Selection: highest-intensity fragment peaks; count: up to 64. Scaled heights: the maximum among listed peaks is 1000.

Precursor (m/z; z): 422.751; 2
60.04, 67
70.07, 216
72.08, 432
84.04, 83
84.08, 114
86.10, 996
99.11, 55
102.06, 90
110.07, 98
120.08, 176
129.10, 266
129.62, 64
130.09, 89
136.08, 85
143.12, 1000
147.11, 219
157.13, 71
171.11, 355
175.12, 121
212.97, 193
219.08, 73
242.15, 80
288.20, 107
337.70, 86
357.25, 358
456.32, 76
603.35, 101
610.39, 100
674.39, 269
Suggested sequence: GLAM[Oxidation]VPLK
Reliability: high, 99%
Mods: oxidation on M4 | Chemical formula: C38H69N9O10S | Intensity explained: 80% | Bond coverage: 5 of 7 | Order not fixed by the main ion series: G1-L2, P6-L7
Ion assignments:
y_1: 147.11
y_3: 357.25
y_4: 456.32
y_5: 603.35
y_6: 674.39
y_6(2+): 337.70
b_2: 171.11
b_3: 242.15
y_1-18: 129.10
y_1-17: 130.09
y_6-64: 610.39
a_2: 143.12
int AM[Oxidation]: 219.08
immonium P: 70.07
immonium V: 72.08
immonium K-17: 84.08
immonium L/I: 86.10

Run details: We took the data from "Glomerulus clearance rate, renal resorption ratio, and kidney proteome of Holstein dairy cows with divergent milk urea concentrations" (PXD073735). Taxonomy: Bos taurus. Sample details: strain: German Holstein; material: kidney cortex and medulla; medium: total mixed ration, 15% crude protein. Digestion protease: trypsin. Data acquired on Q Exactive HF.